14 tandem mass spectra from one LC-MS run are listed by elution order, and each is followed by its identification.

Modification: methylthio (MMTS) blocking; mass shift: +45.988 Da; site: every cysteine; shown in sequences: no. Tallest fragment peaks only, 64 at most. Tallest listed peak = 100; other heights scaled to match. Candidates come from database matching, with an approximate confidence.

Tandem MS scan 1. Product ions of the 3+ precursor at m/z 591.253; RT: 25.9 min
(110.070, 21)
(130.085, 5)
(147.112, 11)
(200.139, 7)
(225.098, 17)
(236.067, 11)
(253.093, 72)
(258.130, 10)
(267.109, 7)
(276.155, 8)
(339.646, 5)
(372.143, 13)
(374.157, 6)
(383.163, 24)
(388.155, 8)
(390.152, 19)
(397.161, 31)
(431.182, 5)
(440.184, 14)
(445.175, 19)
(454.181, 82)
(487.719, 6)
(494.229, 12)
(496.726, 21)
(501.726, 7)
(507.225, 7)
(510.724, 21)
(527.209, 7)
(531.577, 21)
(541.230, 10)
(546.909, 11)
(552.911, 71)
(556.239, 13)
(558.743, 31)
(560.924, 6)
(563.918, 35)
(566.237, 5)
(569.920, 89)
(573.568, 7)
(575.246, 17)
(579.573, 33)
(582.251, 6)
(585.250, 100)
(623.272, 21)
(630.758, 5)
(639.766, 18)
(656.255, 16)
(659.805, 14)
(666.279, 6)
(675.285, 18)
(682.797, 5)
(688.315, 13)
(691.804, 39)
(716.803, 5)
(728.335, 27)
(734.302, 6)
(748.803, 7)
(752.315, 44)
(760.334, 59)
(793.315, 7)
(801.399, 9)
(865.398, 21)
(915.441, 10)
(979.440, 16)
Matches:
1. DHHHEHNIEEAM[Oxidation]EK, 0.99
Intensity explained: 78%
Identified fragments:
immonium H 110.070
y1-NH3 130.085
y1 147.112
a2 225.098
b2 253.093
int HE 267.109
y2 276.155
b3-H2O 372.143
b6-H2O 2+ 388.155
b3 390.152
b6 2+ 397.161
b7-H2O 2+ 445.175
b7 2+ 454.181
y4 494.229
y12 3+ 507.225
b8 2+ 510.724
b4 527.209
int HHHE 541.230
y13 3+ 552.911
b9-H2O 2+ 566.237
parent-CH4SO 3+ 569.920
b9 2+ 575.246
parent-H2O 3+ 585.250
y5 623.272
b10-H2O 2+ 630.758
b10 2+ 639.766
b5 656.255
y11-CH4SO 2+ 659.805
b11-H2O 2+ 666.279
b11 2+ 675.285
y11-H2O 2+ 682.797
y6-CH4SO 688.315
y11 2+ 691.804
y12-CH4SO 2+ 728.335
y6-H2O 734.302
b12 2+ 748.803
y6 752.315
y12 2+ 760.334
b6 793.315
y7-CH4SO 801.399
y7 865.398
y8-CH4SO 915.441
y8 979.440

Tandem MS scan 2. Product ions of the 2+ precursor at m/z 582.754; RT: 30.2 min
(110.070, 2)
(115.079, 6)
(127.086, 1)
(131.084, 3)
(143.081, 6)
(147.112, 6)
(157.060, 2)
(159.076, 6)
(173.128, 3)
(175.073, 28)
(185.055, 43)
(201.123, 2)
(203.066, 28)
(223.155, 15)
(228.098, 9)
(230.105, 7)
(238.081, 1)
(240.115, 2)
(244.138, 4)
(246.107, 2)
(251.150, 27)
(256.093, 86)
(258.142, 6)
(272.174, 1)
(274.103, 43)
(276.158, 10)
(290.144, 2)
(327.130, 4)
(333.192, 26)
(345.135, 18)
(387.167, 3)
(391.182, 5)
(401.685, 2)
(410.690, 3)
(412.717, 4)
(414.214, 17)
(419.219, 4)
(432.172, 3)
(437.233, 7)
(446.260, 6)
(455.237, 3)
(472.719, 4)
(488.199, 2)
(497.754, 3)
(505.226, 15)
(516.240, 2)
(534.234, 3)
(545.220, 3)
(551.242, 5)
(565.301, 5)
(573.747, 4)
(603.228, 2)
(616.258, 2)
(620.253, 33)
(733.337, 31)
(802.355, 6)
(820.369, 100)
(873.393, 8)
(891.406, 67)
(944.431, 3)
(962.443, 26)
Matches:
1. DSAASLDNDEK, 0.99
Intensity explained: 75%
Identified fragments:
int AA 143.081
y1 147.112
int SA 159.076
int SL-CO 173.128
a2 175.073
b2-H2O 185.055
int SL 201.123
b2 203.066
a3 246.107
b3-H2O 256.093
y2-H2O 258.142
b3 274.103
y2 276.158
b4-H2O 327.130
y3 391.182
y7-H2O 2+ 401.685
y7 2+ 410.690
b5 432.172
y9-H2O 2+ 472.719
y4-NH3 488.199
y4 505.226
y10-H2O 2+ 516.240
parent-H2O 2+ 573.747
y5-NH3 603.228
y5 620.253
y6 733.337
y7-H2O 802.355
y7 820.369
y8-H2O 873.393
y8 891.406
y9-H2O 944.431
y9 962.443

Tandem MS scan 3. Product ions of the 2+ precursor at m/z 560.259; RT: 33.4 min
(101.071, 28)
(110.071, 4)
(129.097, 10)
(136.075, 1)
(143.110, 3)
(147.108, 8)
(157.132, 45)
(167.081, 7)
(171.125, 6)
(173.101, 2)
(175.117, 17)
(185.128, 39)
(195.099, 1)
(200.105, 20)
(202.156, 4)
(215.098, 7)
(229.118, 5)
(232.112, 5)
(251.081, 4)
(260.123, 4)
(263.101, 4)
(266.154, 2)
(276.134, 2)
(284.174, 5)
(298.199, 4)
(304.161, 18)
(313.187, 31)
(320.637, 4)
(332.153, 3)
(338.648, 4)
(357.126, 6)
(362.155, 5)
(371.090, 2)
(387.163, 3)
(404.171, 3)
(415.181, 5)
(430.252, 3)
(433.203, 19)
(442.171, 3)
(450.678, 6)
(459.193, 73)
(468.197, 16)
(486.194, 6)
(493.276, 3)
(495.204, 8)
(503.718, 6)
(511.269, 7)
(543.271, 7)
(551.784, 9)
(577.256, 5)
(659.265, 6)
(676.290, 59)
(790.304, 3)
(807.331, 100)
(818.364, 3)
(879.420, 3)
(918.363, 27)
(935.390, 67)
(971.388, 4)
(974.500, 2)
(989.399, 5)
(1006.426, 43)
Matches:
1. LAQMNEEER, 0.99
Intensity explained: 76%
Identified fragments:
immonium Q 101.071
a2 157.132
y1 175.117
b2 185.128
y2 304.161
b3 313.187
y5 2+ 338.648
y6 2+ 404.171
y3 433.203
y7-H2O 2+ 459.193
y7 2+ 468.197
y8-NH3 2+ 495.204
y8 2+ 503.718
y5-NH3 659.265
y5 676.290
y6-NH3 790.304
y6 807.331
y7-NH3 918.363
y7 935.390
y8-NH3 989.399
y8 1006.426

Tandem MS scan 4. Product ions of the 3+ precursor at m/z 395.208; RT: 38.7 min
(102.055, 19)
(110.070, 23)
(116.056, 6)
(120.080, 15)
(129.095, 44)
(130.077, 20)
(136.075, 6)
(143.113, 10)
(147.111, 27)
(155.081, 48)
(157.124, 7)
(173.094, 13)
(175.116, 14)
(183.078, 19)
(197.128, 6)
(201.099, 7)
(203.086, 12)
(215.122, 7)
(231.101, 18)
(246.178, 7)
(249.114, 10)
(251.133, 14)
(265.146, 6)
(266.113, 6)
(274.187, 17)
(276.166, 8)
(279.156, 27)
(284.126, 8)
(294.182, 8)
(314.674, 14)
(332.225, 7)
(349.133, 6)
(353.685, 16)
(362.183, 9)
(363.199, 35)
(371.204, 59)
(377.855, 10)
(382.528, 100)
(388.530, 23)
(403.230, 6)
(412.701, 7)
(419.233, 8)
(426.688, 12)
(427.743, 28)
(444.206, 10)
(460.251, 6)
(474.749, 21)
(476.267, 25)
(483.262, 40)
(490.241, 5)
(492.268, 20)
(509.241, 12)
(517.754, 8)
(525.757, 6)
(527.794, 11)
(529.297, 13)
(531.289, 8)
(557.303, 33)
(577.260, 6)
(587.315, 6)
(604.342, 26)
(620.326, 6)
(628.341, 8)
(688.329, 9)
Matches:
1. EAELHQLSTR, 0.99
Intensity explained: 29%
Identified fragments:
a1 102.055
immonium H 110.070
a2 173.094
b2-H2O 183.078
y2 276.166
y3 363.199
y6 2+ 371.204
y7-NH3 2+ 419.233
y7 2+ 427.743
y8-H2O 2+ 483.262
y8 2+ 492.268
y5-NH3 587.315
y5 604.342
Probable second peptide in the scan: KAEDIPQEVR [z=3] - y2 274.187, y3 403.230, b4 444.206, y4 531.289, y5 628.341

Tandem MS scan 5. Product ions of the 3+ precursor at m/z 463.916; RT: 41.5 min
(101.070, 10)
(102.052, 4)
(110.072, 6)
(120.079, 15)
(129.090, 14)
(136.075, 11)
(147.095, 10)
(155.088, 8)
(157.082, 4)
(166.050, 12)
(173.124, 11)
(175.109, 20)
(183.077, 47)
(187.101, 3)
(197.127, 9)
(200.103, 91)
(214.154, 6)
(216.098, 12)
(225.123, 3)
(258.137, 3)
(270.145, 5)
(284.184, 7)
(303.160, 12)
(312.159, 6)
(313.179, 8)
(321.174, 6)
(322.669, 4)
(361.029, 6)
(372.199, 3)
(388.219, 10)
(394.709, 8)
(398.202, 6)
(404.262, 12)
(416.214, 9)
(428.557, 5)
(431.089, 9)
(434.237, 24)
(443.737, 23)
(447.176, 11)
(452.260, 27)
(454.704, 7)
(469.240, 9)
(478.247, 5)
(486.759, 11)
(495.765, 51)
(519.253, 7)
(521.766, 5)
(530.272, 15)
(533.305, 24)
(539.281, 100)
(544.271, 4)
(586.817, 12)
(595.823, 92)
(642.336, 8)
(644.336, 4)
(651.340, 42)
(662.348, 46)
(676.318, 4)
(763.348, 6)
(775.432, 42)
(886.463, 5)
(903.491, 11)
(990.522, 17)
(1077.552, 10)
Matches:
1. AQLSSQLEETKR, 0.99
Intensity explained: 68%
Identified fragments:
immonium Q 101.070
b2-NH3 183.077
b2 200.103
int SQ 216.098
y5-H2O 2+ 322.669
y6 2+ 388.219
y3 404.262
int QLSS 416.214
y7-NH3 2+ 443.737
b5-H2O 469.240
y8-H2O 2+ 486.759
y8 2+ 495.765
y9-H2O 2+ 530.272
y4 533.305
y9 2+ 539.281
y10-H2O 2+ 586.817
y10 2+ 595.823
y5-H2O 644.336
y11-NH3 2+ 651.340
y5 662.348
y6 775.432
y7-NH3 886.463
y7 903.491
y8 990.522
y9 1077.552

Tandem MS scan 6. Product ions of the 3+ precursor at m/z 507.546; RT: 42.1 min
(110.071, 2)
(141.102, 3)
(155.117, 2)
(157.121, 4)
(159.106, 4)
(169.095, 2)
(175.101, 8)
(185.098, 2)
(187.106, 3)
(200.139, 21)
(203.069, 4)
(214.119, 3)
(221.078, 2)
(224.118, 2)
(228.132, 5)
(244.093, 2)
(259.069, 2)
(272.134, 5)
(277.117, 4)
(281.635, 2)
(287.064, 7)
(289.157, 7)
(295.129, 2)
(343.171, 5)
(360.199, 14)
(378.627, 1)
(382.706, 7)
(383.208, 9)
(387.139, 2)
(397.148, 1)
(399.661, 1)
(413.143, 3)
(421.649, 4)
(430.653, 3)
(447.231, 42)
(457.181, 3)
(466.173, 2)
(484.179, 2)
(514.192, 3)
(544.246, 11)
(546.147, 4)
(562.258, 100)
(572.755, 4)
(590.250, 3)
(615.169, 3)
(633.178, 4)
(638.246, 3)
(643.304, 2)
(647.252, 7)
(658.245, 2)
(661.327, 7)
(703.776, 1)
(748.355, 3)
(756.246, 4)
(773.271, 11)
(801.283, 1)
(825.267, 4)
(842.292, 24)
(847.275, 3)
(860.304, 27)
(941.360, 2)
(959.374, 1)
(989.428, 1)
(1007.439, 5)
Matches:
1. NICHGSDSVDSANR, 0.99
Intensity explained: 77%
Identified fragments:
immonium H 110.071
int SV 187.106
a2 200.139
y4 2+ 224.118
b2 228.132
int CH-CO 259.069
y2-NH3 272.134
y5 2+ 281.635
int CH 287.064
y3-NH3 343.171
y3 360.199
b7-NH3 2+ 378.627
b7 2+ 387.139
int HGSD 397.148
b8-H2O 2+ 421.649
b8 2+ 430.653
y4 447.231
b4 514.192
y5-H2O 544.246
y5 562.258
y11 2+ 572.755
y12-H2O 2+ 638.246
y12 2+ 647.252
b6 658.245
y6 661.327
y7 748.355
b7-NH3 756.246
b7 773.271
b8-H2O 842.292
b8 860.304
b9-H2O 941.360
b9 959.374
y10-H2O 989.428
y10 1007.439

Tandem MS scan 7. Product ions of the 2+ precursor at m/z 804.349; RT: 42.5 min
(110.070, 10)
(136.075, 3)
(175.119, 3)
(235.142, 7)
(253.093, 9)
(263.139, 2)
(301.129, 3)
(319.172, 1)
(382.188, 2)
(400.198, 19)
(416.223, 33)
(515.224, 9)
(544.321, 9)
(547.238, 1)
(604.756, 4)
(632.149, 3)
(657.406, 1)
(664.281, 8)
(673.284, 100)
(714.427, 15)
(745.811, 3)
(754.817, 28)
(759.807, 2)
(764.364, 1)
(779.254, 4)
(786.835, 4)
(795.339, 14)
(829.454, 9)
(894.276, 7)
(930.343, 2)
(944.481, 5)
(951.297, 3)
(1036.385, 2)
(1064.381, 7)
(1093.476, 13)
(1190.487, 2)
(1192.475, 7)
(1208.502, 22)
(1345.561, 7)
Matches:
1. VYHDCDDGIKPGSR, 0.99
Intensity explained: 97%
Identified fragments:
immonium H 110.070
immonium Y 136.075
y1 175.119
a2 235.142
int HD 253.093
b2 263.139
int YH 301.129
y3 319.172
b3-H2O 382.188
b3 400.198
y4 416.223
b4 515.224
y5 544.321
y10 2+ 547.238
y11 2+ 604.756
y6 657.406
y12-H2O 2+ 664.281
y12 2+ 673.284
y7 714.427
y13-H2O 2+ 745.811
y13 2+ 754.817
b6 779.254
parent-H2O 2+ 795.339
y8 829.454
b7 894.276
y9 944.481
b8 951.297
a9 1036.385
b9 1064.381
y10 1093.476
y11-H2O 1190.487
b10 1192.475
y11 1208.502
y12 1345.561

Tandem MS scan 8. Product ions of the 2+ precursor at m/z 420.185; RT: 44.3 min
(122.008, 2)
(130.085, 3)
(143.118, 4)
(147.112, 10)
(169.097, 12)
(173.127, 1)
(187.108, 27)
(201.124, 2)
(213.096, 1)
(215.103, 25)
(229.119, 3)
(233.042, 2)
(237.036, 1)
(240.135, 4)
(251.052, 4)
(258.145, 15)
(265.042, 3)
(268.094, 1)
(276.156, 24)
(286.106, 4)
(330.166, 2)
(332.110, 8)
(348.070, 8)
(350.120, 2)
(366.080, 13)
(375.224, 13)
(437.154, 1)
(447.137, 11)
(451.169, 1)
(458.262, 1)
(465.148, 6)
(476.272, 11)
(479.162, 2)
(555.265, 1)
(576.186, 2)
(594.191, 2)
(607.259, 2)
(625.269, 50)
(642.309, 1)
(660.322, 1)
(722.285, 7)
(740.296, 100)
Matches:
1. VDCTVEK, 0.99
Intensity explained: 90%
Identified fragments:
y1-NH3 130.085
y1 147.112
int TV-CO 173.127
a2 187.108
int TV 201.124
b2 215.103
int VE 229.119
int CT-H2O 233.042
int CT 251.052
y2-H2O 258.145
y2 276.156
int TVE 330.166
int CTV-H2O 332.110
int DCT-H2O 348.070
int CTV 350.120
int DCT 366.080
y3 375.224
a4 437.154
b4-H2O 447.137
y4-H2O 458.262
b4 465.148
y4 476.272
int CTVE 479.162
y5-H2O 607.259
y5 625.269
y6-H2O 722.285
y6 740.296

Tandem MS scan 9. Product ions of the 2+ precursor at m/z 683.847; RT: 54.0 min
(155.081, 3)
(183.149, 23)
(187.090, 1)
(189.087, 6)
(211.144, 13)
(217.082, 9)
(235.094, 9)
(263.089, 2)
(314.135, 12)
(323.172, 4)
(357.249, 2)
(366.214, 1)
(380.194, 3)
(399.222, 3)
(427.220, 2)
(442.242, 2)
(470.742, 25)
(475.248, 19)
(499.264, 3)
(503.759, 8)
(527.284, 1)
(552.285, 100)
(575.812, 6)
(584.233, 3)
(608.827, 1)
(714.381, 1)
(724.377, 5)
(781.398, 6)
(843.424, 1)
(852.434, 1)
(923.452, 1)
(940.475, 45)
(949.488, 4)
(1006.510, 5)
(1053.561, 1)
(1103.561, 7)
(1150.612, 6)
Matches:
1. SEPIPENNEPLK, 0.99
Intensity explained: 36%
Identified fragments:
a2 189.087
b2 217.082
b3 314.135
y3 357.249
a4 399.222
b4 427.220
y8 2+ 470.742
y9 2+ 527.284
y10 2+ 575.812
int PENNE 584.233
y6 714.381
y7 843.424
y8-NH3 923.452
y8 940.475
y9 1053.561
y10 1150.612

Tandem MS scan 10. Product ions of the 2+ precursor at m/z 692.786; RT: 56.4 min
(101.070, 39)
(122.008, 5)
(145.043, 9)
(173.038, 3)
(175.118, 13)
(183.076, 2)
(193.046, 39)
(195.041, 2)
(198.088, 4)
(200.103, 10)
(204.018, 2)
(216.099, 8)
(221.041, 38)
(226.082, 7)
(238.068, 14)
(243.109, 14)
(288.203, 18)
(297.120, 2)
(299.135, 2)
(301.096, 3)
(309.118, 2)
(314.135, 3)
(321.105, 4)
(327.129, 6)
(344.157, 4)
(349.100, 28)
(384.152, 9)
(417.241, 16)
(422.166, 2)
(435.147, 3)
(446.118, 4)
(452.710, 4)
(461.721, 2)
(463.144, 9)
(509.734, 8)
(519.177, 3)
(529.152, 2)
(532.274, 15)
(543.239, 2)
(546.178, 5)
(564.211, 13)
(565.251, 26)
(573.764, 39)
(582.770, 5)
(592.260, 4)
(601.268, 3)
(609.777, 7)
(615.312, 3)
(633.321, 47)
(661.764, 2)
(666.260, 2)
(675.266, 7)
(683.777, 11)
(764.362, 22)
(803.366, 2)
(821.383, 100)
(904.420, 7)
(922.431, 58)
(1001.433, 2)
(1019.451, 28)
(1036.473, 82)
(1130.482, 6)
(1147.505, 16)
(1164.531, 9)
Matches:
1. CAQNTGMTDELR, 0.99
Intensity explained: 82%
Identified fragments:
immonium Q 101.070
a1 122.008
y1 175.118
a2 193.046
int NT-H2O 198.088
int AQ 200.103
int NT 216.099
b2 221.041
int QN 243.109
y2 288.203
a3 321.105
int QNT 344.157
b3 349.100
a4 435.147
b4-NH3 446.118
y8-H2O 2+ 452.710
y8 2+ 461.721
b4 463.144
y9-H2O 2+ 509.734
y4 532.274
b5-H2O 546.178
y10-H2O 2+ 573.764
y10 2+ 582.770
y11-NH3 2+ 609.777
y5-H2O 615.312
y5 633.321
parent-H2O 2+ 683.777
y6 764.362
y7-H2O 803.366
y7 821.383
y8-H2O 904.420
y8 922.431
y9-NH3 1019.451
y9 1036.473
y10-NH3 1147.505
y10 1164.531

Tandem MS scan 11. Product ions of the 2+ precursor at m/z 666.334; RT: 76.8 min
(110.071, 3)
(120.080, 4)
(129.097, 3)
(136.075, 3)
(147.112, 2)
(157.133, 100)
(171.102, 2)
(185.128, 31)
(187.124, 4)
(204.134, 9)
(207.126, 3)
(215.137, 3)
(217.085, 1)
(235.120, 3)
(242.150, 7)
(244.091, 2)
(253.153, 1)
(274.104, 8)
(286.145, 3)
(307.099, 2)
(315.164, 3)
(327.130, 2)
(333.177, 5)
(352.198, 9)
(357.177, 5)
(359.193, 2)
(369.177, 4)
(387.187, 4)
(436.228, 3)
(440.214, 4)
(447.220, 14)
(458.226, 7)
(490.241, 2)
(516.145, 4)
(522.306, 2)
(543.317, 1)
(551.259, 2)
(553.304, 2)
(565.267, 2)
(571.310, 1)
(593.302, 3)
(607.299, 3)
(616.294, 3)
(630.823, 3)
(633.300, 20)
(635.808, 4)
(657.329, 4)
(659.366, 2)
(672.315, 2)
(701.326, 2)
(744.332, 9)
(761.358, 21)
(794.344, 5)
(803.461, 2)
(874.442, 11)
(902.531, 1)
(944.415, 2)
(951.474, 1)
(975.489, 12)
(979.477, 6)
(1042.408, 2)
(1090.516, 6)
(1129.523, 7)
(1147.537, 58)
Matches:
1. AIGDTIQWNEGK, 0.99
Intensity explained: 77%
Identified fragments:
y1 147.112
a2 157.133
b2 185.128
y2 204.134
int TI 215.137
b3 242.150
int NE 244.091
int GDT 274.104
y3-H2O 315.164
y3 333.177
b4 357.177
int IGDT 387.187
b5-H2O 440.214
y4 447.220
b5 458.226
a6 543.317
b6-H2O 553.304
y10-H2O 2+ 565.267
b6 571.310
y5 633.300
parent-H2O 2+ 657.329
y6-NH3 744.332
y6 761.358
y7 874.442
y8 975.489
y9 1090.516
y10-H2O 1129.523
y10 1147.537

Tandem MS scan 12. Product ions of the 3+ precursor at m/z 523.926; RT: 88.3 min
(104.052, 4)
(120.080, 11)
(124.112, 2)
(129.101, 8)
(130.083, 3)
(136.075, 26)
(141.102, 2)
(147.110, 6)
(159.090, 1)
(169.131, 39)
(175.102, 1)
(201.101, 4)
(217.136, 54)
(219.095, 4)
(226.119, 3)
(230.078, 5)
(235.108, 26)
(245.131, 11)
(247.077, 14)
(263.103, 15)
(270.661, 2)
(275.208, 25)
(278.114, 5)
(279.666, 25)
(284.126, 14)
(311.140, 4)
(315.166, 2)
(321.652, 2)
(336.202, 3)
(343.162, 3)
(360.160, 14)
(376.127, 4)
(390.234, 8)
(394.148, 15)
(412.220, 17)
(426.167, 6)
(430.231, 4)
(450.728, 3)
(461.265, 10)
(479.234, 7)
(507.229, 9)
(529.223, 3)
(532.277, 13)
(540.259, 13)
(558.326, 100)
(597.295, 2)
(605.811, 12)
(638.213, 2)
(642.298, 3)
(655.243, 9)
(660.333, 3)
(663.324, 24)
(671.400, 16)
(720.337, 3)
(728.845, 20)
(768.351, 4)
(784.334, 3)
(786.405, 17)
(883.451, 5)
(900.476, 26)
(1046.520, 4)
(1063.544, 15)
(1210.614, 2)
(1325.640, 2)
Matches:
1. IMDFYNDLPADKK, 0.99
Intensity explained: 76%
Identified fragments:
immonium M 104.052
immonium F 120.080
y1-H2O 129.101
immonium Y 136.075
a2 217.136
int ND 230.078
int DF-CO 235.108
b2 245.131
int MD 247.077
int DF 263.103
y5-H2O 2+ 270.661
y2 275.208
int YN 278.114
y5 2+ 279.666
int PAD 284.126
int FY 311.140
int ADK 315.166
int NDL 343.162
b3 360.160
y3 390.234
int PADK 412.220
int DFY 426.167
a4 479.234
b4 507.229
y9 2+ 532.277
y5 558.326
y10-NH3 2+ 597.295
y10 2+ 605.811
y11 2+ 663.324
y12-NH3 2+ 720.337
y12 2+ 728.845
b6 784.334
y8-NH3 883.451
y8 900.476
y9-NH3 1046.520
y9 1063.544
y10 1210.614
y11 1325.640

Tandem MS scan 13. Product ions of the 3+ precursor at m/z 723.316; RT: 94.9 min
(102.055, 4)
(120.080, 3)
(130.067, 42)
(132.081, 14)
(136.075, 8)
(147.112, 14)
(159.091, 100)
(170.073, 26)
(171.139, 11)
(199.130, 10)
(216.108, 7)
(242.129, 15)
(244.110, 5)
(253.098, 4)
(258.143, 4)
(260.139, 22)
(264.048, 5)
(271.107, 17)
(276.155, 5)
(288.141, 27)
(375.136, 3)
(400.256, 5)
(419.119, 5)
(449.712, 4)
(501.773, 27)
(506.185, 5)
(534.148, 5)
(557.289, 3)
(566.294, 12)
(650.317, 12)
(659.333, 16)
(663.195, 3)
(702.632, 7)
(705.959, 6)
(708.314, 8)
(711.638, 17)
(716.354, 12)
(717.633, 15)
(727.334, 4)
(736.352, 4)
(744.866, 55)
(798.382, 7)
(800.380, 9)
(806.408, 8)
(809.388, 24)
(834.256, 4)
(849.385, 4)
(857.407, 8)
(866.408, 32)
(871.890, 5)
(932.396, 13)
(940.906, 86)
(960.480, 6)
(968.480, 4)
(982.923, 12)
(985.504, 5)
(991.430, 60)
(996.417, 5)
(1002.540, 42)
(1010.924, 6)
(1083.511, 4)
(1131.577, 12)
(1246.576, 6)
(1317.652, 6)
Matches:
1. WTCNEGNWEPVRPNYEK, 0.99
Intensity explained: 74%
Identified fragments:
immonium E 102.055
y2-NH3 2+ 130.067
immonium Y 136.075
y1 147.112
immonium W 159.091
y2-H2O 258.143
a2 260.139
int CN 264.048
y2 276.155
b3-H2O 419.119
y8 2+ 501.773
b4-NH3 534.148
y9-H2O 2+ 557.289
y9 2+ 566.294
y5 650.317
y10 2+ 659.333
b5-NH3 663.195
y11 2+ 716.354
parent-NH3 3+ 717.633
y12-NH3 2+ 736.352
y12 2+ 744.866
y13-H2O 2+ 800.380
y6 806.408
y13 2+ 809.388
b7-NH3 834.256
y14-H2O 2+ 857.407
y14 2+ 866.408
y15-NH3 2+ 932.396
y15 2+ 940.906
y16-NH3 2+ 982.923
y8-NH3 985.504
y16 2+ 991.430
y8 1002.540
y9 1131.577
y10 1317.652

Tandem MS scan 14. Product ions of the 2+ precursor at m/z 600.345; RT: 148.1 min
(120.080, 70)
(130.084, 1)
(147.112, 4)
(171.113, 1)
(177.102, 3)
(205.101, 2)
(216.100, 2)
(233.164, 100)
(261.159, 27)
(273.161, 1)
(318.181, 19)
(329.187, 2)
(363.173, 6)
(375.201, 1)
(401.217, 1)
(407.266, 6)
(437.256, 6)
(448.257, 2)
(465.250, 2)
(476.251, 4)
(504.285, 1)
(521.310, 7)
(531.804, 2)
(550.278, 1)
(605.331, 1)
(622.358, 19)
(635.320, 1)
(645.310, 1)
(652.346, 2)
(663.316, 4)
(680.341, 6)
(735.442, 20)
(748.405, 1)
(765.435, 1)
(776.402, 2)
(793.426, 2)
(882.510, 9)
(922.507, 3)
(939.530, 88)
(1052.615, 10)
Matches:
1. FLGFITNFLK, 0.99
Intensity explained: 92%
Identified fragments:
immonium F 120.080
y1 147.112
int LG 171.113
int TN 216.100
a2 233.164
b2 261.159
b3 318.181
int NFL 375.201
y3 407.266
a4 437.256
b4 465.250
int FITN 476.251
y4-NH3 504.285
y4 521.310
y5-NH3 605.331
y5 622.358
y6 735.442
a7 765.435
b7-NH3 776.402
b7 793.426
y7 882.510
y8-NH3 922.507
y8 939.530
y9 1052.615

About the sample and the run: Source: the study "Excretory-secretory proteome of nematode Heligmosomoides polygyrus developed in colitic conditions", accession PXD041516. The sample material stems from Heligmosomoides polygyrus bakeri. Sample details: material: excretory-secretory products; time: L4 stage (6 days post infection). Enzymatic digestion was performed using trypsin. These spectra were measured on LTQ Orbitrap Elite.